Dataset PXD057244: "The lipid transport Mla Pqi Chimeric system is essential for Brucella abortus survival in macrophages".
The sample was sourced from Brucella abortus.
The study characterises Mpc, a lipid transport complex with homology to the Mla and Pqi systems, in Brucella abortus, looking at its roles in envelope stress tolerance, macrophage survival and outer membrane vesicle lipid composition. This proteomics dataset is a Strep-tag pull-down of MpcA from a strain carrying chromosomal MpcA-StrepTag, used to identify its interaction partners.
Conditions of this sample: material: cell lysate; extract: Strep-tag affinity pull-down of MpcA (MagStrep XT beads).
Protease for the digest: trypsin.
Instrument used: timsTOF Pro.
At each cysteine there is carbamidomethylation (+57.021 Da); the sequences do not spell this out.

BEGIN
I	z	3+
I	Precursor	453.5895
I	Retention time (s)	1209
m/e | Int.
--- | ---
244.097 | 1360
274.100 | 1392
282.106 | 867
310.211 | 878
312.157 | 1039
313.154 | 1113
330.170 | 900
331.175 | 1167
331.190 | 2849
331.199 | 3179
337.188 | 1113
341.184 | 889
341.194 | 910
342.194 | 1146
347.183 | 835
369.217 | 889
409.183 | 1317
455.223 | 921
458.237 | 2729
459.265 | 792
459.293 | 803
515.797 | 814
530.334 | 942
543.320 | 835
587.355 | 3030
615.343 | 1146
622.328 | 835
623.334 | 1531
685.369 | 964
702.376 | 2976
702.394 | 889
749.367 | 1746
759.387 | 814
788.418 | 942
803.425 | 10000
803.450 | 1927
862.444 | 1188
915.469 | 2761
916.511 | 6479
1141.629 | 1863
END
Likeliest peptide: ISEILTDGAKPSK (confident)
Monoisotopic mass: 1357.7453 Da
Precursor mass error: +1.0 ppm
Matched intensity: 48%
Cleavages seen: 9 of 12
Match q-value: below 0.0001
Protein match: Large ribosomal subunit protein bL21 (rplU, Q8VW57)
Organism: Brucella abortus
Order not fixed by the main ion series: S2-E3, P11-K13
Ion assignments:
m/z 331.199: y3
m/z 459.293: y4
m/z 530.334: y5
m/z 587.355: y6
m/z 702.376: y7
m/z 803.425: y8
m/z 916.511: y9
m/z 623.334: y12++
m/z 330.170: b3
m/z 1141.629: y11-NH3
m/z 312.157: b3-H2O